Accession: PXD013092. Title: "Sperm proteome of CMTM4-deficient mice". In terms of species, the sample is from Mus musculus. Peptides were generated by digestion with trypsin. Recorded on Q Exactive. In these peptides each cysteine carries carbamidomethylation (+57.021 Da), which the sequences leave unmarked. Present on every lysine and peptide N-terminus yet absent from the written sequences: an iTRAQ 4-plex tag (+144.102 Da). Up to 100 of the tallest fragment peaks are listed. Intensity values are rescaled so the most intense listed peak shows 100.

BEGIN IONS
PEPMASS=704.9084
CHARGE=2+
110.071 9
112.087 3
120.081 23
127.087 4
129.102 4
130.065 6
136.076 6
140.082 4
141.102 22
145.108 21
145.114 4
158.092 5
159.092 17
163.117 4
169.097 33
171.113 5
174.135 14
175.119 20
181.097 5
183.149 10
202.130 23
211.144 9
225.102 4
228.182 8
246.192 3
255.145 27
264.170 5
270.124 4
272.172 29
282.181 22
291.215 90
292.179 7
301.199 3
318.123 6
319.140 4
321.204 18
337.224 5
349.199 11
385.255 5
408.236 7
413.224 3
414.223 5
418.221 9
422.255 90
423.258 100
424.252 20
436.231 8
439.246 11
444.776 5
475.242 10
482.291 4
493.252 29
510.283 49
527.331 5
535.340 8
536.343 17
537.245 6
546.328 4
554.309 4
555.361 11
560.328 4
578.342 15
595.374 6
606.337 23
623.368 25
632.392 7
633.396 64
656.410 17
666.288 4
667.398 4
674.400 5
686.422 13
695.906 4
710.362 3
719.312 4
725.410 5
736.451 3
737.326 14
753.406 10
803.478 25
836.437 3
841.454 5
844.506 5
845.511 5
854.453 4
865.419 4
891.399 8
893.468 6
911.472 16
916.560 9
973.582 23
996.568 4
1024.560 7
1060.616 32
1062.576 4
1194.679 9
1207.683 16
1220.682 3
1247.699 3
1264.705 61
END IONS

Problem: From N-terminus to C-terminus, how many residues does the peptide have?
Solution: 12 amino acid residues.

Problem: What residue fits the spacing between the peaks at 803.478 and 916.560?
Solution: Observed difference: 113.082. Matching residue: leucine or isoleucine (L/I). Residue mass: 113.084.

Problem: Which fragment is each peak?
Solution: 112.087 = immonium R-NH3, 120.081 = immonium F, 145.108 = intact tag, 158.092 = y_1-NH3, 174.135 = a_1, 175.119 = y_1, 202.130 = b_1, 255.145 = y_2-NH3, 272.172 = y_2, 321.204 = a_2, 349.199 = b_2, 385.255 = y_3, 408.236 = a_3, 418.221 = b_3-H2O, 436.231 = b_3, 475.242 = b_4-H2O, 493.252 = b_4, 555.361 = y_5, 578.342 = a_5, 606.337 = b_5, 656.410 = y_6, 695.906 = precursor-H2O++, 725.410 = a_6, 753.406 = b_6, 803.478 = y_7, 836.437 = b_7-H2O, 854.453 = b_7, 893.468 = b_8-H2O, 911.472 = b_8, 916.560 = y_8, 973.582 = y_9, 996.568 = a_9, 1024.560 = b_9, 1060.616 = y_10, 1207.683 = y_11

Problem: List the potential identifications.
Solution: GFSGLFTGLIPR
Estimated probability: 0.99

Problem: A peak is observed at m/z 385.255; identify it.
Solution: Peak m/z 385.255 -> y_3: the last 3 residues (IPR), charge 1+.